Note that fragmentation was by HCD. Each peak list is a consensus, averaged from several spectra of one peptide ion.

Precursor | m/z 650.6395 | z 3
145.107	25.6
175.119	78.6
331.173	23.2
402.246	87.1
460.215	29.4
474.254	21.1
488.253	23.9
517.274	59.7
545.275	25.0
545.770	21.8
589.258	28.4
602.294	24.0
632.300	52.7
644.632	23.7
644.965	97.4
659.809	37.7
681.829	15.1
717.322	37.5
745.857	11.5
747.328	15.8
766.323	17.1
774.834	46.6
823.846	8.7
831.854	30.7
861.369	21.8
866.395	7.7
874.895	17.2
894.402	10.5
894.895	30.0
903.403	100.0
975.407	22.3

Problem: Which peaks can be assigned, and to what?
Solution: 145.107 [tag ion] | 175.119 [y1] | 331.173 [b2] | 402.246 [y3] | 460.215 [b3] | 488.253 [b6++] | 517.274 [y4] | 545.275 [b7++] | 545.770 [b7++ 13C] | 589.258 [b4] | 602.294 [b8++] | 632.300 [y5] | 644.632 [prec-H2O+++] | 644.965 [prec-NH3+++] | 659.809 [b9++] | 717.322 [b10++] | 745.857 [y11++] | 747.328 [y6] | 766.323 [b11-NH3++] | 774.834 [b11++] | 831.854 [b12++] | 861.369 [y7] | 874.895 [y13++] | 975.407 [y8]

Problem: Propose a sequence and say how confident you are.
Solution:
  [iTRAQ4plex]-GEEENK[iTRAQ4plex]NNDDDNLR - almost certain, 99%

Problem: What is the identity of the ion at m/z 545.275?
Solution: The peak at m/z 545.275 is assigned to b7++, which represents the first 7 residues (GEEENKN), charge 2+.

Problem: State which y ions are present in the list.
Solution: y1, y3, y4, y5, y6, y7, y8, y11 and y13.

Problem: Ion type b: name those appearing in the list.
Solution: b2, b3, b4, b6, b7, b8, b9, b10, b11 and b12.